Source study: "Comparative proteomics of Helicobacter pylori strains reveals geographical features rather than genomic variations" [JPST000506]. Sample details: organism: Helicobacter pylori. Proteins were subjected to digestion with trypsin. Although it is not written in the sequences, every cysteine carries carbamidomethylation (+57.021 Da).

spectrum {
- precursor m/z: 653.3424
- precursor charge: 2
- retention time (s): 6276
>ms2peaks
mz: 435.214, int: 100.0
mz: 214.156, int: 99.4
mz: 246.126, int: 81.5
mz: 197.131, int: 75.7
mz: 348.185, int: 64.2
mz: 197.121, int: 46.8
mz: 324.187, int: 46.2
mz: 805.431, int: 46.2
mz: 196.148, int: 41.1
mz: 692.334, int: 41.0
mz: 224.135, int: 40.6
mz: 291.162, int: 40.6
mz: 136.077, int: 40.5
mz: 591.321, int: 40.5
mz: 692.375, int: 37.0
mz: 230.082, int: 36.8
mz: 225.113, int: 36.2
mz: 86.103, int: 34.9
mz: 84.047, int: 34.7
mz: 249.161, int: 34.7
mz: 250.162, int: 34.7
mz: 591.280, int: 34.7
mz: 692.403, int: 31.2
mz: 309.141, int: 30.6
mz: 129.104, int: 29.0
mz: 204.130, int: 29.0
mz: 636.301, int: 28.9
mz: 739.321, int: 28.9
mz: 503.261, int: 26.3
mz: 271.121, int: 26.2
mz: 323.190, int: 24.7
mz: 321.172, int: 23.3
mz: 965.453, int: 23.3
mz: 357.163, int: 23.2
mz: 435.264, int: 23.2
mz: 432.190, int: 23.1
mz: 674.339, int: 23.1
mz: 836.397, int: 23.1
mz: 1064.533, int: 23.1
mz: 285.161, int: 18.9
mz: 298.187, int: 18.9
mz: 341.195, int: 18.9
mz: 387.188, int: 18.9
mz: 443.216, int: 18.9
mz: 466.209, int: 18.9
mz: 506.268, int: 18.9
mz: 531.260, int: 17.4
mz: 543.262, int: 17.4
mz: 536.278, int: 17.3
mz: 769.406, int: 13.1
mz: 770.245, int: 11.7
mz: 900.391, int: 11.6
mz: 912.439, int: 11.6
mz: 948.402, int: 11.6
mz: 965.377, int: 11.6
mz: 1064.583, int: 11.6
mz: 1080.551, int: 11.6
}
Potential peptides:
  QLVCITGVSGSGK (prob. 99%)
Mods: only the fixed ones
Molecular formula: C54H96N16O19S
Precursor mass error: -4.3 ppm
Cleavages seen: 9 of 12
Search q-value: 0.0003
Measured neutral mass: 1304.670 Da
Order not fixed by the main ion series: Q1-L2, G7-V8, G12-K13
Fragment annotation: 204.13 = y2, 214.16 = a2, 224.14 = b2-H2O, 291.16 = y3, 324.19 = b3-NH3, 348.19 = y4, 435.21 = y5, 591.32 = y7, 674.34 = y8-H2O, 692.33 = y8, 805.43 = y9, 965.45 = y10, 1064.53 = y11